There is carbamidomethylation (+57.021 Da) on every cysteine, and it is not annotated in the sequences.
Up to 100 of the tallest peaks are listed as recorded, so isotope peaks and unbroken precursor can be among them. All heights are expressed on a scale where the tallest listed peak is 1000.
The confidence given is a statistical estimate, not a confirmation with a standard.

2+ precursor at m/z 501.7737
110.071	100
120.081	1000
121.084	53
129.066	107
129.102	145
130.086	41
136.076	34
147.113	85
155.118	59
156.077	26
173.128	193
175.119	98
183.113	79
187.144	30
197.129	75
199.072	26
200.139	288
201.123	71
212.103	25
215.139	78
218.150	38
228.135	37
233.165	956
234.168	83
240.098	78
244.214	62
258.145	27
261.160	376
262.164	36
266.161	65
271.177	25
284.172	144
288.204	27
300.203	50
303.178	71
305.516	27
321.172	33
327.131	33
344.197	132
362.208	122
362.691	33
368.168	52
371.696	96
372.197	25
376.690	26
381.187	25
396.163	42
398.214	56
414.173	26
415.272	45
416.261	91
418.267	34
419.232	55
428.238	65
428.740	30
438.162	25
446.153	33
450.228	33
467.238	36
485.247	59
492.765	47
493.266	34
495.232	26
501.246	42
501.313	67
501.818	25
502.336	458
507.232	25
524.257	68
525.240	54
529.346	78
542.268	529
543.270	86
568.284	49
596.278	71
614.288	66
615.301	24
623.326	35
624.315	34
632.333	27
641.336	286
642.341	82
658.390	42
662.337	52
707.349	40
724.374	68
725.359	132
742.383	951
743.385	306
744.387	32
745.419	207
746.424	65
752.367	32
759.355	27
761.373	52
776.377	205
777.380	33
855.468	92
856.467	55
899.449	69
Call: FLTVGSNHK, 0.99
Modified residues: none
Chemical formula: C45H71N13O13
From protein: Myosin heavy chain (EHI_110180, C4LU72)
Position in protein: 662-670
Taxon: Entamoeba histolytica
Observed mass: 1001.533 Da
Labelled peaks: 110.071 imm(H) | 120.081 imm(F) | 121.084 imm(F) iso1 | 129.102 y1-H2O | 130.086 y1-NH3 | 147.113 y1 | 173.128 int TV-CO | 183.113 int TV-H2O | 187.144 int LT-CO | 197.129 int LT-H2O | 201.123 int TV | 215.139 int LT | 233.165 a2 | 234.168 a2 iso1 | 258.145 int TVG | 261.160 b2 | 262.164 b2 iso1 | 266.161 y2-H2O | 284.172 y2 | 321.172 y6++ | 344.197 b3-H2O | 362.208 b3 | 362.691 y7-H2O++ | 371.696 y7++ | 372.197 y7++ iso1 | 381.187 y3-NH3 | 396.163 int GSNH | 398.214 y3 | 419.232 y8-H2O++ | 428.238 y8++ | 428.740 y8++ iso1 | 467.238 y4-H2O | 485.247 y4 | 492.765 prec-H2O++ | 493.266 prec-H2O++ iso1 | 524.257 y5-H2O | 525.240 y5-NH3 | 542.268 y5 | 543.270 y5 iso1 | 623.326 y6-H2O | 624.315 y6-NH3 | 641.336 y6 | 642.341 y6 iso1 | 724.374 y7-H2O | 725.359 y7-NH3 | 742.383 y7 | 743.385 y7 iso1 | 744.387 y7 iso2 | 855.468 y8 | 856.467 y8 iso1

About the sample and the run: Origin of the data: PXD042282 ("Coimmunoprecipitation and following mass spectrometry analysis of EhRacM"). Species: Entamoeba histolytica HM-1:IMSS. Sample conditions: strain: HM-1:IMSS; material: trophozoites; genotype: HA-EhRacM overexpression; treatment: DSP crosslinking; medium: BIS medium; extract: anti-HA co-immunoprecipitation eluate. Proteolysis was carried out with trypsin. Instrument | Orbitrap Fusion Lumos.